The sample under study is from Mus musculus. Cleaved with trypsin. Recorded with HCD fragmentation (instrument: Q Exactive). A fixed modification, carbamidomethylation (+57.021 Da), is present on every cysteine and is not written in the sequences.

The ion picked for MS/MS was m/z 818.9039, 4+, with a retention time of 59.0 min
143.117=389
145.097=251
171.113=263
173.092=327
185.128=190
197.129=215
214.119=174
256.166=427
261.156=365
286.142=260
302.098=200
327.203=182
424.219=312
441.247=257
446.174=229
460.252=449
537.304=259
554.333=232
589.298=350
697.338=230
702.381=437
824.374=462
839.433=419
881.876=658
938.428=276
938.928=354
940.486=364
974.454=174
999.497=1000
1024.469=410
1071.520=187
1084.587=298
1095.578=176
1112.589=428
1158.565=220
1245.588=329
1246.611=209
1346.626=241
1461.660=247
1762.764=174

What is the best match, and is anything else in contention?
AAIANLCIGDLITAIDGEDTSSMTHLEAQNK (near certain, 99%)

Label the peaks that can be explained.
261.156 -> y2 | 460.252 -> y4 | 589.298 -> y5 | 702.381 -> y6 | 839.433 -> y7 | 940.486 -> y8 | 1071.520 -> y9 | 1158.565 -> y10 | 1245.588 -> y11 | 1346.626 -> y12 | 1461.660 -> y13 | 824.374 -> y15^2+ | 1762.764 -> y16 | 881.876 -> y16^2+ | 938.428 -> y17^2+ | 1024.469 -> y19^2+ | 256.166 -> b3 | 327.203 -> b4 | 441.247 -> b5 | 554.333 -> b6 | 999.497 -> b10 | 1112.589 -> b11 | 286.142 -> y5-H2O^2+ | 424.219 -> b5-NH3 | 537.304 -> b6-NH3 | 697.338 -> b7-NH3 | 1084.587 -> a11 | 143.117 -> internal IG-CO | 145.097 -> internal TA-CO | 171.113 -> internal IG | 173.092 -> internal TA | 185.128 -> internal AI | 302.098 -> internal DGE | 446.174 -> internal CIGD | 938.928 -> y17^2+ 13C